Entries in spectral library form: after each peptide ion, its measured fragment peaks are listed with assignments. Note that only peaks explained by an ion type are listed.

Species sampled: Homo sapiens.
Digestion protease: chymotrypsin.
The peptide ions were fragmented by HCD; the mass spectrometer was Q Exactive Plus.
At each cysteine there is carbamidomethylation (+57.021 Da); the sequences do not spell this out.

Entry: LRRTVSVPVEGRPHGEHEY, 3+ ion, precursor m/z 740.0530
110.07 11 [imm H] | 136.08 8 [imm Y] | 182.08 10 [y1] | 293.11 16 [y2-H2O] | 357.22 9 [b6^2+] | 406.76 15 [b7^2+] | 448.18 14 [y3] | 455.28 6 [b8^2+] | 504.82 6 [b9^2+] | 541.25 9 [y9^2+] |
569.34 25 [b10^2+] | 675.90 14 [b12^2+] | 703.82 16 [y12^2+] | 734.05 27 [precursor-H2O^3+] | 734.38 100 [precursor-NH3^3+] | 792.95 7 [b14^2+] | 795.48 9 [b7-NH3] | 868.35 9 [y7] | 877.47 12 [b16-NH3^2+] | 885.99 16 [b16^2+] |
945.99 7 [b17-NH3^2+] | 954.51 11 [b17^2+] | 1081.48 9 [y9] | 1406.63 9 [y12]
Confidence: almost certain

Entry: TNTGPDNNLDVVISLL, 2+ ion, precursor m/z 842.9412
132.10 9 [y1] | 173.13 87 [internal-IS-CO] | 183.11 20 [internal-IS-H2O] | 185.16 12 [internal-VI-CO] | 199.14 6 [internal-VV] | 201.12 100 [internal-IS] | 213.16 10 [internal-VI] | 215.10 6 [internal-DV] | 216.10 25 [b2] | 245.19 57 [y2] |
282.18 84 [internal-VIS-H2O] | 300.19 11 [internal-VIS] | 314.17 6 [internal-DVV] | 314.21 7 [y3-H2O] | 317.15 12 [b3] | 332.22 21 [y3] | 356.16 8 [b4-H2O] | 374.17 8 [b4] | 445.30 9 [y4] | 586.25 6 [b6] |
669.28 9 [internal-PDNNLD] | 683.26 6 [b7-NH3] | 797.30 9 [b8-NH3] | 814.33 10 [b8] | 909.40 9 [b9-H2O] | 910.39 16 [b9-NH3] | 927.42 13 [b9] | 1024.43 12 [b10-H2O] | 1025.42 17 [b10-NH3] | 1042.44 86 [b10] |
1123.50 32 [b11-H2O] | 1124.49 64 [b11-NH3] | 1141.51 67 [b11] | 1222.57 16 [b12-H2O] | 1223.56 34 [b12-NH3] | 1240.58 27 [b12] | 1422.69 10 [b14-H2O]
Confidence: almost certain

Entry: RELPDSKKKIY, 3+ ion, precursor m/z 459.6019
102.06 4 [imm E] | 136.08 55 [imm Y] | 182.08 60 [y1] | 198.12 4 [internal-SK-H2O] | 213.09 5 [internal-PD] | 216.13 8 [internal-SK] | 257.20 12 [internal-KK] | 286.15 9 [b2] | 295.16 5 [y2] | 340.23 5 [y5^2+] |
370.28 5 [internal-KKI] | 371.24 8 [a3] | 374.74 6 [y6-H2O^2+] | 383.74 79 [y6^2+] | 399.24 39 [b3] | 423.26 6 [y3] | 453.60 18 [precursor-H2O^3+] | 477.77 9 [b8^2+] | 532.81 7 [b9-H2O^2+] | 541.82 15 [b9^2+] |
551.35 17 [y4] | 589.36 16 [b10-H2O^2+] | 594.29 6 [b5-NH3] | 598.36 22 [b10^2+] | 611.31 100 [b5] | 698.34 8 [b6] | 826.44 11 [b7] | 954.53 7 [b8]
Confidence: almost certain

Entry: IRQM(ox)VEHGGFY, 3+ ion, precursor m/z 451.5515
101.07 6 [imm Q] | 102.06 8 [imm E] | 110.07 42 [imm H] | 120.08 34 [imm F] | 136.08 100 [imm Y] | 182.08 46 [y1] | 253.17 4 [b2-NH3] | 270.19 4 [b2] | 273.15 4 [b4^2+] | 455.73 16 [b7^2+] |
484.24 25 [b8^2+] | 512.75 63 [b9^2+] | 545.29 7 [b4] | 586.28 7 [b10^2+] | 709.40 6 [b6-CH4SO] | 773.40 12 [b6]
Confidence: almost certain